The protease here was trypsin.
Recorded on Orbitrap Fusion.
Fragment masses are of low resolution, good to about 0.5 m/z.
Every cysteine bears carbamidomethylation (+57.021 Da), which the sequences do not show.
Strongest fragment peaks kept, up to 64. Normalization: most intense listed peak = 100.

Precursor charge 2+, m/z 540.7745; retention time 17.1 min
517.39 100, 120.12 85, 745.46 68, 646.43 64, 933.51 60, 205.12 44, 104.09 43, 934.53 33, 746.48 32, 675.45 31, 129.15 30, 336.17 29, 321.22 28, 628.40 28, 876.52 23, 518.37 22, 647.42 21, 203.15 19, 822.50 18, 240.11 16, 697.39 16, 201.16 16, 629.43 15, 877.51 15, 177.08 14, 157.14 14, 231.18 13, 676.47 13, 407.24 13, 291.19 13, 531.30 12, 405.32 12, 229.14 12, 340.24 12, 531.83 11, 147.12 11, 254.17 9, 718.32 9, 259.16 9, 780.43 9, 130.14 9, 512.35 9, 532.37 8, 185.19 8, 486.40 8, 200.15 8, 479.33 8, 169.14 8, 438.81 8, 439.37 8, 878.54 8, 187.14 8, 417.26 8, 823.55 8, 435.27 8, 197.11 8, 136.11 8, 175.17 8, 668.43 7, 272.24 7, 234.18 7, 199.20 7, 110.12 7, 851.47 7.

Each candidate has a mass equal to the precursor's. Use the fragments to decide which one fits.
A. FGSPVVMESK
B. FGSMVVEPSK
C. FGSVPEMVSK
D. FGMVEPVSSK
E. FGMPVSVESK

D, namely FGMVEPVSSK.

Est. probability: 99%
Peak annotations:
104.09,Imm-M
129.15,y1-H2O
147.12,y1
177.08,a2
187.14,b2-H2O
205.12,b2
234.18,y2
259.16,y5++
321.22,y3
336.17,b3
407.24,a4
417.26,b4-H2O
435.27,b4
438.81,y8++
517.39,y5
518.37,y5 13C
531.83,precursor-H2O++
628.40,y6-H2O
629.43,y6-H2O 13C
646.43,y6
647.42,y6 13C
745.46,y7
746.48,y7 13C
876.52,y8
877.51,y8 13C
933.51,y9